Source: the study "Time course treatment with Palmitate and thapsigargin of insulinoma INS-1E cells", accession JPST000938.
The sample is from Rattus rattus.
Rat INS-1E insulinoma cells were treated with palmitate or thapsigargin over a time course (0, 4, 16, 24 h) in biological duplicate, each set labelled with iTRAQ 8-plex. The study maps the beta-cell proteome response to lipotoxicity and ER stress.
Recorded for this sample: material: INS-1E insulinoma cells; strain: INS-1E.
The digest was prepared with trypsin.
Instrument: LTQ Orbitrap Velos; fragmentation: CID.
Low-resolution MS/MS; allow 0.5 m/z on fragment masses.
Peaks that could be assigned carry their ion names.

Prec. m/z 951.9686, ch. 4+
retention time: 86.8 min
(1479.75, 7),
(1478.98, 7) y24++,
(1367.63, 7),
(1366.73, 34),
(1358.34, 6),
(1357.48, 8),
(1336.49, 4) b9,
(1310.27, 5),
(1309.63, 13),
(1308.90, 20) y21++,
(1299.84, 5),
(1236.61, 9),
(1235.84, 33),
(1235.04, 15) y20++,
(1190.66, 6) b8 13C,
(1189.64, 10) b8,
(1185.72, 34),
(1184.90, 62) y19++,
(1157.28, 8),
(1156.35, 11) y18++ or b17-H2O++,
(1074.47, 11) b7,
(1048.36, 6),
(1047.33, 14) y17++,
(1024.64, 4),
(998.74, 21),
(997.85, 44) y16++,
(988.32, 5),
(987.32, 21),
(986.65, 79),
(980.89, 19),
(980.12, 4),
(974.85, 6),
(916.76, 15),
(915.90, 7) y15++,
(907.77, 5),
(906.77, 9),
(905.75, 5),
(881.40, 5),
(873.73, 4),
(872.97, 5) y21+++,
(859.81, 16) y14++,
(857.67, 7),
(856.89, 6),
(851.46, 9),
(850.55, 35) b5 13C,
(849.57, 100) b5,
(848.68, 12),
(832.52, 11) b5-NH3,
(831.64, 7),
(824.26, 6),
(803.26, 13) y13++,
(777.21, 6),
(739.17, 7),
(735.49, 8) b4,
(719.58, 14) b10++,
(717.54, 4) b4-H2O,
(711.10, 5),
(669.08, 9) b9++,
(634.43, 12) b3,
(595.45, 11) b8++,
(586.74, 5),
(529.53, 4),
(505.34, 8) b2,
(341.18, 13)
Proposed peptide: [iTRAQ8plex]-TVETNPQDFTGW[Dioxidation]VYLLQYVEQENHLM[Oxidation]AAR
Confidence in the match: medium
Other contenders: [iTRAQ8plex]-TVETNPQDFTGW[Dioxidation]VYLLQYVEQENH[Oxidation]LMAAR, very low
The peaks do not settle the modification site.
Protein match: Pre-mRNA-processing factor 39 (Prpf39, D4A5S9) | Neutral mass: 3803.845 Da